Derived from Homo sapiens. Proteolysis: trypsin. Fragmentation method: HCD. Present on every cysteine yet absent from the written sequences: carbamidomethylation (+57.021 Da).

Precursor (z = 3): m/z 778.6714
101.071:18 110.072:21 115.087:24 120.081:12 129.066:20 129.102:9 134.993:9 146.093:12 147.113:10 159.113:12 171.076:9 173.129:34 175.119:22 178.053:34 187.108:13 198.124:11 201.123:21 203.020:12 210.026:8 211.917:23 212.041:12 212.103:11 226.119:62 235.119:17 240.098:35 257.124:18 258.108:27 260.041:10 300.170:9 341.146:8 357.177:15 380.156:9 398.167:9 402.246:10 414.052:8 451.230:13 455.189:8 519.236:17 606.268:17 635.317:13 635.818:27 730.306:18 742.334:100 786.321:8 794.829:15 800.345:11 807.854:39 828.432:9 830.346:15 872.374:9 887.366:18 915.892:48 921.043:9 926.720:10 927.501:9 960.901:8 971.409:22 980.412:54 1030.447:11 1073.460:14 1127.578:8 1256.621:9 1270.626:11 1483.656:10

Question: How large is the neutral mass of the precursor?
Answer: Evaluating 3 × (m/z − 1.00728) gives 2332.992 Da.

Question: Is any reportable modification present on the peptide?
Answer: Negative.

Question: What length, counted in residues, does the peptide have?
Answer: The peptide is 21 residues long.

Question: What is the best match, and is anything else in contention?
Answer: STSVESEMPTENLEGHSPSCR [secure]

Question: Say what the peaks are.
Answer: y1 +R (175.119) | y4 +PSC (519.236) | y5 +S (606.268) | y7 +GH (800.345) | y13 (1483.656) | y13²⁺ (742.334) | y14²⁺ +M (807.854) | y15²⁺ +E (872.374) | y16²⁺ +S (915.892) | y17²⁺ +E (980.412) | y19²⁺ +SV (1073.460) | y17-H2O²⁺ (971.409) | b2-H2O (171.076) | b3-H2O (258.108) | b4-H2O (357.177) | immonium H (110.072)